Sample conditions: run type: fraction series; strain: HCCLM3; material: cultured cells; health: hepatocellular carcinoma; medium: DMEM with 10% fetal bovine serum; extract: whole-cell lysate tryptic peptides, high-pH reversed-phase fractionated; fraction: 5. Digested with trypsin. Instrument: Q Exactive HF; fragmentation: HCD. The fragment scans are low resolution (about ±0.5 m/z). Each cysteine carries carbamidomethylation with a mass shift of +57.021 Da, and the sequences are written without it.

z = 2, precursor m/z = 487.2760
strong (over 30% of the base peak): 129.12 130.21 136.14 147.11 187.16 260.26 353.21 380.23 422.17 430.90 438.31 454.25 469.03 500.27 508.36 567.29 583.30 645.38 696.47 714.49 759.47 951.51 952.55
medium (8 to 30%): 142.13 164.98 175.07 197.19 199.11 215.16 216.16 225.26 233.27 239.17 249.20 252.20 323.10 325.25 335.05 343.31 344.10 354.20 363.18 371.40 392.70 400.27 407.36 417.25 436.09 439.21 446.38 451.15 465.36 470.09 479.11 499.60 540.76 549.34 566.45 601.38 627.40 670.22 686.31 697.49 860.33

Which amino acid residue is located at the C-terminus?
K = lysine.

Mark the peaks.
147.11 y1 | 260.26 y2 | 407.36 y3 | 508.36 y4 | 645.38 y5 | 759.47 y6 | 380.23 y6 2+ | 430.90 y7 2+ | 215.16 b2 | 567.29 b5 | 714.49 b6 | 129.12 y1-H2O | 627.40 y5-H2O | 197.19 b2-H2O | 549.34 b5-H2O | 187.16 a2

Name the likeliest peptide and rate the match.
LTNHTFIK (confident, 99%)